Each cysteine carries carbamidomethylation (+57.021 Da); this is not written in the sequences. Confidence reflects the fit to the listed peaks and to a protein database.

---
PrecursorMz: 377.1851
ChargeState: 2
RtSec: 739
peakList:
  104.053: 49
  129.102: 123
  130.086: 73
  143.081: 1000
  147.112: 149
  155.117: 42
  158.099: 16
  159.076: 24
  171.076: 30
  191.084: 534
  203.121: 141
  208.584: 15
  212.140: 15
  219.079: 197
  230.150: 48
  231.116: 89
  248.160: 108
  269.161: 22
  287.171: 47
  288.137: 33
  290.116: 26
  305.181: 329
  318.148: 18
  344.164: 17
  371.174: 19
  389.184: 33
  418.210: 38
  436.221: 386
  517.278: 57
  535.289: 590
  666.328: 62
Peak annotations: 147.112 -> y1, 248.160 -> y2, 305.181 -> y3, 436.221 -> y4, 535.289 -> y5, 666.328 -> y6, 219.079 -> b2, 318.148 -> b3, 129.102 -> y1-H2O, 130.086 -> y1-NH3, 230.150 -> y2-H2O, 287.171 -> y3-H2O, 418.210 -> y4-H2O, 517.278 -> y5-H2O, 191.084 -> a2, 159.076 -> internal GT, 203.121 -> internal MV-CO, 231.116 -> internal MV, 288.137 -> internal VMG, 290.116 -> internal MGT, 389.184 -> internal VMGT, 104.053 -> immonium M
Match: SMVMGTK - 0.99
Modifications: none
Chemical formula: C30H56N8O10S2
Mass error: -0.6 ppm
Intensity explained: 73%
Species: Homo sapiens

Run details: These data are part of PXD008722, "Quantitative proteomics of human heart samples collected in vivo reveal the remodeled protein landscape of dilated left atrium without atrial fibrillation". organism=Homo sapiens. Sample details: material: right atrium biopsy; clinical group: mitral valve regurgitation; fraction: 12. Cleaved with trypsin. The mass spectrometer used was Q Exactive, with HCD as the fragmentation method.